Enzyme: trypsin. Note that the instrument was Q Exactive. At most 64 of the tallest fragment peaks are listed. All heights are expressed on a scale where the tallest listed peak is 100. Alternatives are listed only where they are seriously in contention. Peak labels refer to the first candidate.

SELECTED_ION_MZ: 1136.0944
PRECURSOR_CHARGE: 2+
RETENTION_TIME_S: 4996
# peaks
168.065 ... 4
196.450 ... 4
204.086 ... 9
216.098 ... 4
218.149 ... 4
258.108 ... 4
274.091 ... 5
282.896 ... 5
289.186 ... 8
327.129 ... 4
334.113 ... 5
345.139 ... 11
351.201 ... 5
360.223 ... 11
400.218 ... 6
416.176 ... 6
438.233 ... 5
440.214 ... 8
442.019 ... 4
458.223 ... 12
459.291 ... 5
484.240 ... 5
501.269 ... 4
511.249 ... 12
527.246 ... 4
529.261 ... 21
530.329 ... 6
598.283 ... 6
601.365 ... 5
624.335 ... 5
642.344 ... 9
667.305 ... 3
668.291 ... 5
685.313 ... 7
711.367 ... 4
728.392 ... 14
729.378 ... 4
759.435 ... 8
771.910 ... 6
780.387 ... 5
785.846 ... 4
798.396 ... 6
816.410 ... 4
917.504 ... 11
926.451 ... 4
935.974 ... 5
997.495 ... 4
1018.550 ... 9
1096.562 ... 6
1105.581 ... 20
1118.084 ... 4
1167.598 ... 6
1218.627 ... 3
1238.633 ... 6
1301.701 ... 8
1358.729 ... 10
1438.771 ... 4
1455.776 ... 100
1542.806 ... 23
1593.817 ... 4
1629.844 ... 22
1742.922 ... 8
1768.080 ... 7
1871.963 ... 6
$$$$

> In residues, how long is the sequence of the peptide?
The peptide is 26 residues long.

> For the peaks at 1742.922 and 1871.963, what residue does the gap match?
A gap of 129.041 fits glutamate (E), residue mass 129.043.

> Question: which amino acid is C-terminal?
Lysine (K).

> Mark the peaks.
218.149 -> y2, 289.186 -> y3, 360.223 -> y4, 459.291 -> y5, 530.329 -> y6, 601.365 -> y7, 759.435 -> y9, 917.504 -> y11, 1018.550 -> y12, 1105.581 -> y13, 1301.701 -> y15, 1358.729 -> y16, 1455.776 -> y17, 728.392 -> y17(2+), 1542.806 -> y18, 771.910 -> y18(2+), 1629.844 -> y19, 1742.922 -> y20, 1871.963 -> y21, 400.218 -> b5, 529.261 -> b6, 642.344 -> b7, 729.378 -> b8, 816.410 -> b9, 511.249 -> b6-H2O, 624.335 -> b7-H2O, 711.367 -> b8-H2O, 798.396 -> b9-H2O, 501.269 -> a6, 216.098 -> internal SGA, 258.108 -> internal GAE, 345.139 -> internal SGAE, 351.201 -> internal PGPV, 438.233 -> internal PGPVS

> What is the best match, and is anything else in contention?
ALSGAELSSPGPVSTGTSAAAVAAAK
Est. probability: 99%

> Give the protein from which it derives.
Ubiquitin carboxyl-terminal hydrolase (USP10, A0A671XR58), residues 209 to 234.

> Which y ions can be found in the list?
y2, y3, y4, y5, y6, y7, y9, y11, y12, y13, y15, y16, y17, y18, y19, y20 and y21.

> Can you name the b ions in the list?
b5, b6, b7, b8 and b9.